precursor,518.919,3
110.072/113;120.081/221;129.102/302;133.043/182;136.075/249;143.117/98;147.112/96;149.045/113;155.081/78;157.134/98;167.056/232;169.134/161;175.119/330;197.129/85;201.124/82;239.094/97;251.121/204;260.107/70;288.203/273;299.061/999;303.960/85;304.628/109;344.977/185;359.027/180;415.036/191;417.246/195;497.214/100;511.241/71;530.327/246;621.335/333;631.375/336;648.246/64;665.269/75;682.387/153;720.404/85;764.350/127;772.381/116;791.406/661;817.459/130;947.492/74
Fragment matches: imm F 120.081 | imm C(cam) 133.043 | y1 175.119 | a2 251.121 | y2 288.203 | y3 417.246 | y4 530.327 | y5 631.375 | b6-NH3 648.246 | b6 665.269 | y6 791.406 | y8 947.492
Matches: {"MFSNQGVC[Carbamidomethyl]TLEIR": "firm, 99%"}
Mods: carbamidomethylation on C8; Explained intensity: 38%; Bond coverage: 8 of 12; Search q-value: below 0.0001; Residues the ladder does not order: M1-Q5

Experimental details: Species: Mus musculus. Digestion enzyme: trypsin. Note that the data were acquired on Q Exactive HF with HCD fragmentation.